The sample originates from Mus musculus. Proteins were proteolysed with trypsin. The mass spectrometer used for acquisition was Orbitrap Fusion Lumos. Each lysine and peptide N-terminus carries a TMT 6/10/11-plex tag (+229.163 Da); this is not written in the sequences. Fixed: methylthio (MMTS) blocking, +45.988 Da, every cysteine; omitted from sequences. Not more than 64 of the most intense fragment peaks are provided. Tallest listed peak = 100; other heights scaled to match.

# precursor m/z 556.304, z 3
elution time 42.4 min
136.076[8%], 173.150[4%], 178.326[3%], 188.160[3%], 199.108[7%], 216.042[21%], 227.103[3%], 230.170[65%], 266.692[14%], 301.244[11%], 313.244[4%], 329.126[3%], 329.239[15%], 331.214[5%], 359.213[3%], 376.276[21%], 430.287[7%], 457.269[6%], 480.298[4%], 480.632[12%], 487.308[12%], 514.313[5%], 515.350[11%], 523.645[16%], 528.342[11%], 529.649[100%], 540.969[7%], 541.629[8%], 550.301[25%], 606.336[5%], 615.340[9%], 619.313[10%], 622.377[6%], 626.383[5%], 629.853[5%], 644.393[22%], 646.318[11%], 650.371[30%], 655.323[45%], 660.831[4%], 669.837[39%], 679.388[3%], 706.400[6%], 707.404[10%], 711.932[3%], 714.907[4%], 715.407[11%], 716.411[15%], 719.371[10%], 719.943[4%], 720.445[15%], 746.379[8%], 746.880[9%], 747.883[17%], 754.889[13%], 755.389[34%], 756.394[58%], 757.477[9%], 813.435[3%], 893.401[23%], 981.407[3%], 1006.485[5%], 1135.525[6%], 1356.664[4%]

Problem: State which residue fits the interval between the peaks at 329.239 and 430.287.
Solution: The peaks are 101.048 apart, matching threonine (T) with residue mass 101.048.

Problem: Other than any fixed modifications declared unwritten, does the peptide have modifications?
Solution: Yes. Modification list: phosphorylation on Y5.

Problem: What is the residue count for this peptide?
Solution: Length: 9 residues.

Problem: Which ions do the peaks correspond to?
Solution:
ion	m/z
y1	376.276
y2²⁺	266.692
y3²⁺	331.214
y7²⁺	619.313
y8²⁺	669.837
b1	329.239
b2	430.287
b3	487.308
b4	650.371
b5	893.401
b6	1006.485
b7	1135.525
b8²⁺	646.318
y2-NH3	515.350
y3-NH3	644.393
y4-NH3	757.477
y8-H2O²⁺	660.831
a1	301.244
a4	622.377
p-H3PO4³⁺	523.645
p-H2O³⁺	550.301
imm Y	136.076
imm Y(ph)	216.042
intact tag	230.170

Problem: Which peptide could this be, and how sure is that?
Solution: VTGYY(+79.97)IERK 0.98

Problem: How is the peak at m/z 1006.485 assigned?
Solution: The ion b6 accounts for m/z 1006.485: the first 6 residues (VTGYYI), charge 1+.

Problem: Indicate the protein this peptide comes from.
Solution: Titin (Ttn, A2ASS6), residues 32150 to 32158.

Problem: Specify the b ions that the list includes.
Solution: b1, b2, b3, b4, b5, b6, b7 and b8.

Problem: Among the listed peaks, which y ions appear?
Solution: y1, y2, y3, y7 and y8.